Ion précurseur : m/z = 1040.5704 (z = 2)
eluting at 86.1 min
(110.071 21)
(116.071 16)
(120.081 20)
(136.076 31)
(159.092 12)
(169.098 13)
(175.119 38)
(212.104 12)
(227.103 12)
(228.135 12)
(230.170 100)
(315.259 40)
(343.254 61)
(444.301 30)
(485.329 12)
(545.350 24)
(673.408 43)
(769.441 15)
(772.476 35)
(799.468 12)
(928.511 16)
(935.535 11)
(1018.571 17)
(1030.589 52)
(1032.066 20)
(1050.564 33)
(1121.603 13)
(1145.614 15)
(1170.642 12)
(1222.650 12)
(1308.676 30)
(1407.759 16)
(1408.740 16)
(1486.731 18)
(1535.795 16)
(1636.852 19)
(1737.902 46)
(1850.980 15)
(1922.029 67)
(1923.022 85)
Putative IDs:
1) (+229.16)-LTTQVYDATLVQLTER | fairly high, 90%
Mass error: -7.3 ppm; Explained intensity: 66%; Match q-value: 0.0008; Protein match: NAD(P)H-quinone oxidoreductase chain 4 2 (ndhD2, Q31LR3); Neutral mass: 2079.126 Da
Fragment matches:
136.076: immonium Y
175.119: y1
228.135: internal-QV
230.170: whole tag
315.259: a1
343.254: b1
444.301: b2
545.350: b3
673.408: b4
772.476: b5
935.535: b6
1030.589: y9
1032.066: precursor-NH3^2
1050.564: b7
1121.603: b8
1145.614: y10
1222.650: b9
1308.676: y11
1407.759: y12
1408.740: y12+i
1535.795: y13
1636.852: y14
1737.902: y15

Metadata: The sample derives from Synechococcus elongatus PCC 7942 = FACHB-805. Experimental condition: strain: PCC 7942; time: dawn; extract: soluble supernatant fraction. For digestion, trypsin was used. MS instrument: Orbitrap Fusion Lumos | fragmentation: HCD.